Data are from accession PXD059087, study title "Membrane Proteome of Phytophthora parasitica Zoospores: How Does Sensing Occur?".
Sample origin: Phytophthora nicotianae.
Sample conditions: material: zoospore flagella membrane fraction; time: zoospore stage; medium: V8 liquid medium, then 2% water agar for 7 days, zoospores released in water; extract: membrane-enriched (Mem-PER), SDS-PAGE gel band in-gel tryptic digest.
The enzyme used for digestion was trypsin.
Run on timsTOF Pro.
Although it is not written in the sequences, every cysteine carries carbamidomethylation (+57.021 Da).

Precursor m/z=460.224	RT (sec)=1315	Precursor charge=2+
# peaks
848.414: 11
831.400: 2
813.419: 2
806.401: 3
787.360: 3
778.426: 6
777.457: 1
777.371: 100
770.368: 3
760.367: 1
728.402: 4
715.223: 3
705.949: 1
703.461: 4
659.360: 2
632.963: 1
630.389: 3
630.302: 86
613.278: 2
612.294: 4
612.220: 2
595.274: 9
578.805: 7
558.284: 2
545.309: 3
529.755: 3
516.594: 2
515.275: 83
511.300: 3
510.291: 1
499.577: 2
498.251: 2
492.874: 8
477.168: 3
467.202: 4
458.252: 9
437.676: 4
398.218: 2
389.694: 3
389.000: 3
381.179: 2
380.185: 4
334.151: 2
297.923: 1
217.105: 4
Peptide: AAFDGPWR (99%)
PTMs: none | Molecular formula: C43H58N12O11 | Calculated monoisotopic mass: 918.4348 Da | Bond coverage: 5 of 7 | Neutral mass: 918.433 Da | Order not fixed by the main ion series: P6-R8
Ion assignments: y6-H2O 2+ at 380.19, y3 at 458.25, y4-NH3 at 498.25, y4 at 515.28, y5-H2O at 612.29, y5-NH3 at 613.28, y5 at 630.30, y6 at 777.37, y7 at 848.41